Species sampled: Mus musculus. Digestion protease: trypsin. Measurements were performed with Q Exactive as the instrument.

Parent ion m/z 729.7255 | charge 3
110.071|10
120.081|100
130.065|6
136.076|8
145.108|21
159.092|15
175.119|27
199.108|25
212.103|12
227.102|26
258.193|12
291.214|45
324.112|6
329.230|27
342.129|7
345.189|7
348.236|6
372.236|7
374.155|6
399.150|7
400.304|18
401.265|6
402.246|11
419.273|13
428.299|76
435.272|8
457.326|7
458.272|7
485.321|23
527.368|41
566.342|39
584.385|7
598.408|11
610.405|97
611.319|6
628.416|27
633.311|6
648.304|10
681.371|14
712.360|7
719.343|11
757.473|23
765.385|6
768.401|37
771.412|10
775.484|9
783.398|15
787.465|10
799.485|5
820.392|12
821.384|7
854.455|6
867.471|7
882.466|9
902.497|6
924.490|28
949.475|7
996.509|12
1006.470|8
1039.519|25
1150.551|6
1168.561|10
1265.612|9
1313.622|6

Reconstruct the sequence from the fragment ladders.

A neutral mass of 2186.155 Da follows from the precursor at m/z 729.7255 with charge 3+.

Take water plus a proton (19.018) as the start and read the y series from the C-terminus:
y1 291.214: +272.196 = K(+144.10)
y2 419.273: +128.059 = Q
y3 566.342: +147.069 = F
y4 681.371: +115.029 = D
y5 768.401: +87.030 = S
y6 867.471: +99.070 = V
y7 924.490: +57.019 = G
y8 1039.519: +115.029 = a gap consistent with D
y9 1168.561: +129.042 = E
y10 1265.612: +97.051 = P
From the final y ion to the whole peptide (MH+): 921.55 = residues left unassigned

b series, reading in from the N-terminus, initial value a proton (1.007):
b1 258.193: +257.186 = L/I with the terminal +144.10
b2 329.230: +71.037 = A
b3 428.299: +99.069 = V
b4 527.368: +99.069 = V
b5 628.416: +101.048 = T
b6 775.484: +147.068 = F

From b 775.484, y 1265.612 and the neutral mass: 147.07 = F

Sequence with mass gaps: (itraq4)-LAVVTFFPE[115.029 Da]GVSDFQK(itraq4). Any L could be I.

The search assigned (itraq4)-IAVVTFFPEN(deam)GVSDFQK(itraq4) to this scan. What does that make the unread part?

Gap 115.029 -> N(deam) (115.027)
The peptide's calculated mass is 2186.150 Da.

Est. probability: 0.99
Marked peaks:
* 120.081 = imm. F
* 145.108 = cleaved tag
* 199.108 = internal PE-CO
* 227.102 = internal PE
* 258.193 = b1
* 291.214 = y1
* 329.230 = b2
* 342.129 = internal PEN(deam)
* 399.150 = internal PEN(deam)G
* 400.304 = a3
* 401.265 = y2-H2O
* 402.246 = y2-NH3
* 419.273 = y2
* 428.299 = b3
* 527.368 = b4
* 566.342 = y3
* 610.405 = b5-H2O
* 628.416 = b5
* 633.311 = y10^2+
* 681.371 = y4
* 757.473 = b6-H2O
* 768.401 = y5
* 775.484 = b6
* 867.471 = y6
* 924.490 = y7
* 1039.519 = y8
* 1150.551 = y9-H2O
* 1168.561 = y9
* 1265.612 = y10